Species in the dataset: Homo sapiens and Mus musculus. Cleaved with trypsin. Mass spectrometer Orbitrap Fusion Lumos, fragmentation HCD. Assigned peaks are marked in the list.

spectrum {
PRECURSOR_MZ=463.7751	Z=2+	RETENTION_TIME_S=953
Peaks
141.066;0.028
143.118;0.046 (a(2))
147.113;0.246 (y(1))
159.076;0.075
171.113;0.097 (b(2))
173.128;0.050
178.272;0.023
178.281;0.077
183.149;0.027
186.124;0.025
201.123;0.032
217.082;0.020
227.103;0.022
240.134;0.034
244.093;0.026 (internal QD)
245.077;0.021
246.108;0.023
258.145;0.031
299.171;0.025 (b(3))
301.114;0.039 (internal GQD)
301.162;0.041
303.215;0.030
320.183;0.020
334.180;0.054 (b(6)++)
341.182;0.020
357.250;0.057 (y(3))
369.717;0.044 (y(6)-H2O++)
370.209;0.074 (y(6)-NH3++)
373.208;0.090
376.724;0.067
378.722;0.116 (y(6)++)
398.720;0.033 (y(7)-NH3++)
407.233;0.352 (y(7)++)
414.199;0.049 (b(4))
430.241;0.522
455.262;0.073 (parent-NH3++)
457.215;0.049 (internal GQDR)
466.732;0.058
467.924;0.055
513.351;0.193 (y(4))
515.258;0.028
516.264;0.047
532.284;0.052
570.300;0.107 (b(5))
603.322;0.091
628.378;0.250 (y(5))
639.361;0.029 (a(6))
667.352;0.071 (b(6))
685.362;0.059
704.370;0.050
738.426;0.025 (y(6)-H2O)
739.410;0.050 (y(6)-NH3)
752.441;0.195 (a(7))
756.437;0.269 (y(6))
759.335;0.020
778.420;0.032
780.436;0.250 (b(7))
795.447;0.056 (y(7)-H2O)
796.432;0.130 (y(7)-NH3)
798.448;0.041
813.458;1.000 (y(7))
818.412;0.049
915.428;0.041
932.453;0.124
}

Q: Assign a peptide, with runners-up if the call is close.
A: LGQDRPIK
Confidence in the match: 99%
Other contenders: -

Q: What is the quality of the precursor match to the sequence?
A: Against the calculated m/z of 463.7745, the error is +1.2 ppm.

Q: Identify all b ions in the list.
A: b2, b3, b4, b5, b6 and b7.